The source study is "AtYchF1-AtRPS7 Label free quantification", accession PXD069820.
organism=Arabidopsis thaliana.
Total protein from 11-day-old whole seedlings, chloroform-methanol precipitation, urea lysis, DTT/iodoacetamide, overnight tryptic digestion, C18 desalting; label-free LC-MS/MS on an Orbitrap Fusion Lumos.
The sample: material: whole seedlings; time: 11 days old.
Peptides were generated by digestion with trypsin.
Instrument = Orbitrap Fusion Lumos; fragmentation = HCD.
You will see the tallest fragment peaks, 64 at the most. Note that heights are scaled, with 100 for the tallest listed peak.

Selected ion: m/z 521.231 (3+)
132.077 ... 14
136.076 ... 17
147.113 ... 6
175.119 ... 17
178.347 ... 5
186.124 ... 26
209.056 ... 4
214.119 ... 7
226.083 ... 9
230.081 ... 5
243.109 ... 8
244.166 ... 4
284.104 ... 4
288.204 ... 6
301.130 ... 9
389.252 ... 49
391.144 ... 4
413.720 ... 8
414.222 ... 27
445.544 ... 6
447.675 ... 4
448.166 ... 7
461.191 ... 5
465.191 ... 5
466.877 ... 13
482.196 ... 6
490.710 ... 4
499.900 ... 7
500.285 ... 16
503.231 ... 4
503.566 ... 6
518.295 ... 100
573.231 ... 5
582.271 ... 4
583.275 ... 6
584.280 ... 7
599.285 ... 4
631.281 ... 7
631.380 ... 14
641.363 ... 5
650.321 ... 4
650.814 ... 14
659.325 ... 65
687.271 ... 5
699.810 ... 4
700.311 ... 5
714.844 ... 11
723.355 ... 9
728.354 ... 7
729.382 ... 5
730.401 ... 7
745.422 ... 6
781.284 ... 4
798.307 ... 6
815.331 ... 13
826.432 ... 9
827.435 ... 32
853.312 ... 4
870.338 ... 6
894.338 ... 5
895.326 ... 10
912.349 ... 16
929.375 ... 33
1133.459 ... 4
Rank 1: YHKPC(+57.02)M(+15.99)FFC(+57.02)QK (probable, 90%)
Molecular formula: C70H100N18O17S3
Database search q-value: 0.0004
Measured neutral mass: 1560.671 Da
Order not shown by the fragments: P4-F7, F8-Q10
Marked peaks:
- 136.08: imm Y
- 147.11: y1
- 301.13: b2
- 466.88: y10(3+)
- 482.20: b7-17(2+)
- 490.71: b7(2+)
- 499.90: prec-64(3+)
- 582.27: y4
- 599.29: y9-64(2+)
- 631.28: y9(2+)
- 699.81: y10(2+)
- 700.31: y10(2+) isotope
- 815.33: b6-18
- 1133.46: y8